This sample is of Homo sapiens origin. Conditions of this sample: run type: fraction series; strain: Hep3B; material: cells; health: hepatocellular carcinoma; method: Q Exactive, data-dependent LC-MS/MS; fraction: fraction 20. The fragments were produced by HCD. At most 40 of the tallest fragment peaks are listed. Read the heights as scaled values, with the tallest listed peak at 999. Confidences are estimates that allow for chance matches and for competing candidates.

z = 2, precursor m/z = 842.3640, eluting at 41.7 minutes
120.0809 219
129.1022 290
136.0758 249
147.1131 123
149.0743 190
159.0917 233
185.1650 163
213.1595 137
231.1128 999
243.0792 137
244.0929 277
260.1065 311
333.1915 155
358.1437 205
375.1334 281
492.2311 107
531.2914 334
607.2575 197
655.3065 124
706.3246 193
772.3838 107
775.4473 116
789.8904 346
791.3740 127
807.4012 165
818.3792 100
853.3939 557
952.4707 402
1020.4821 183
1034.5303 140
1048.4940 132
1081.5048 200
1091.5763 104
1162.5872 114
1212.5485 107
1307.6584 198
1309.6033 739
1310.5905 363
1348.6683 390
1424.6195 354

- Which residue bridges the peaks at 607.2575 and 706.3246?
  The observed gap, 99.0671, agrees with the residue mass of valine (V), 99.0684.

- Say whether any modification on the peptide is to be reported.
  No, none to report.

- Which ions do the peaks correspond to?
  120.0809,F immonium
129.1022,y1-H2O+
147.1131,y1+
243.0792,b2-NH3+
244.0929,int. QD
260.1065,b2+
358.1437,int. PME
375.1334,b3+
492.2311,y4+
607.2575,y5+
655.3065,y11++
706.3246,y6+
853.3939,y7+
952.4707,y8+
1081.5048,y9+
1212.5485,y10+
1309.6033,y11+
1424.6195,y12+

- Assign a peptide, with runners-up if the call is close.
  MQDPMEVFVDDETK (prob. 99%)

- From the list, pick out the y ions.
  y1, y4, y5, y6, y7, y8, y9, y10, y11 and y12.

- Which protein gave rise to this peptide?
  ATP-dependent RNA helicase DDX39A (DDX39A, O00148), residues 242 to 255.